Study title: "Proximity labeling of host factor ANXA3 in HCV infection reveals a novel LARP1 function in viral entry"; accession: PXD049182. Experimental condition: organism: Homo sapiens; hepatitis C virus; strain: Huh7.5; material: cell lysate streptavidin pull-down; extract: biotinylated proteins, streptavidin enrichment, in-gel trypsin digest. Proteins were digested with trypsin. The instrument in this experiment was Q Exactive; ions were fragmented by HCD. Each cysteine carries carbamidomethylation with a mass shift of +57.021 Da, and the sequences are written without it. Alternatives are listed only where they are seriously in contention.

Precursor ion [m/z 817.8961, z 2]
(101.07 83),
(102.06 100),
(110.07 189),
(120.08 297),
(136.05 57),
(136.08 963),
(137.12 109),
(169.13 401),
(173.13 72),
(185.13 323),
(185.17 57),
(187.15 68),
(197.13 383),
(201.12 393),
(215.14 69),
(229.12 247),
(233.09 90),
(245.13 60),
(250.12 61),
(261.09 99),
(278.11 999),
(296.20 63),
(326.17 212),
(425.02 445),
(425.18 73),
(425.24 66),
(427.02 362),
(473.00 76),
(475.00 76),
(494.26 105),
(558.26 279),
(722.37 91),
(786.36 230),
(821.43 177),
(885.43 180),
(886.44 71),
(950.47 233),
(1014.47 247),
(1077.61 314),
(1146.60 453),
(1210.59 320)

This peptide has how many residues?
13 residues long.

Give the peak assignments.
185.13 y(1) +R(+10)
558.26 y(4) +PM(ox)E
786.36 y(6) +EV
885.43 y(7) +V
1014.47 y(8) +E
1210.59 y(10) +PV
278.11 b(2) +YN
425.18 b(3) +F
494.26 y(4)-CH4SO
722.37 y(6)-CH4SO
821.43 y(7)-CH4SO
950.47 y(8)-CH4SO
1146.60 y(10)-CH4SO
261.09 b(2)-NH3
250.12 a(2)
169.13 int PV-CO
197.13 int PV
201.12 int VE-CO
229.12 int VE
326.17 int PVE
425.24 int PVEV
102.06 imm(E)
120.08 imm(F)
136.08 imm(Y)

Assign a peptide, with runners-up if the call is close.
* YNFPVEVEVPM(ox)ER(+10) 99%

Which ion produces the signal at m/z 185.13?
Assignment for m/z 185.13: y(1), i.e. the last residue (R), charge 1+.

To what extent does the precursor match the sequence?
The mass error is +5.6 ppm, as the calculated m/z is 817.8916.

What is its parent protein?
DNA-dependent protein kinase catalytic subunit (PRKDC, P78527, Homo sapiens), residues 1988 to 2000.

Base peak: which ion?
Identity of m/z 278.11: b(2) - the first 2 residues (YN), charge 1+.